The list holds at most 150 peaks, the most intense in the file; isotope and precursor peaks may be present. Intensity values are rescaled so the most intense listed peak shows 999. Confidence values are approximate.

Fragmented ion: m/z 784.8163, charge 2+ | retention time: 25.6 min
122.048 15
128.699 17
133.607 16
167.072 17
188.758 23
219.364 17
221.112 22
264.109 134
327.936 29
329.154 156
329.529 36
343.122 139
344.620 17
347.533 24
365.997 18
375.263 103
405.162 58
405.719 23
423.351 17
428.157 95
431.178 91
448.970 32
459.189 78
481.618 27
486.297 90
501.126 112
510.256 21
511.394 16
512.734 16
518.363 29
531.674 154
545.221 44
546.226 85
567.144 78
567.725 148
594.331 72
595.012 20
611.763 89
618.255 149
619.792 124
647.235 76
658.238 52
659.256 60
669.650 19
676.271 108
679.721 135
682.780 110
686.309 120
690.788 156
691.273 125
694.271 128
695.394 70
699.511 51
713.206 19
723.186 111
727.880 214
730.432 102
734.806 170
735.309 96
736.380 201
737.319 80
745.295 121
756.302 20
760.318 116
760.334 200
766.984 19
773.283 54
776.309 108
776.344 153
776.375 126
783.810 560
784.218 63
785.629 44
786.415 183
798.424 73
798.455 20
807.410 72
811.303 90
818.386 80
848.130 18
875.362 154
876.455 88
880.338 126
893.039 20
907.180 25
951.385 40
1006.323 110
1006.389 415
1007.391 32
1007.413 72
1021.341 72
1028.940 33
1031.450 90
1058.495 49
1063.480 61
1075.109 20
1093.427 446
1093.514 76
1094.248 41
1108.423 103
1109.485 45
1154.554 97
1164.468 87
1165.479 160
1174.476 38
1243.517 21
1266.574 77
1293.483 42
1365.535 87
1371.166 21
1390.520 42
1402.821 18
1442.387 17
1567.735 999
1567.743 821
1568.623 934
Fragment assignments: 405.162 is b4; 545.221 is b6-H2O; 618.255 is y4; 676.271 is b7-H2O; 690.788 is y12^2; 694.271 is b7; 760.334 is y6; 776.309 is precursor-NH3^2; 875.362 is y7; 880.338 is b9; 951.385 is b10; 1006.389 is y8; 1007.391 is y8 iso1; 1093.427 is y9; 1164.468 is y10; 1568.623 is precursor
Best hit: TSSEASMDAAY(ph)LDK
Est. probability: 0.99
Could also be: none in contention
Mass error: +4.3 ppm
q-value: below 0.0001
Protein match: ORC ubiquitin ligase 1 (OBI1, Q5W0B1)

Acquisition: Sample: Homo sapiens. Recorded for this sample: strain: HEK293T; material: cell lysate; extract: TiO2 phosphopeptide enrichment. enzyme=trypsin.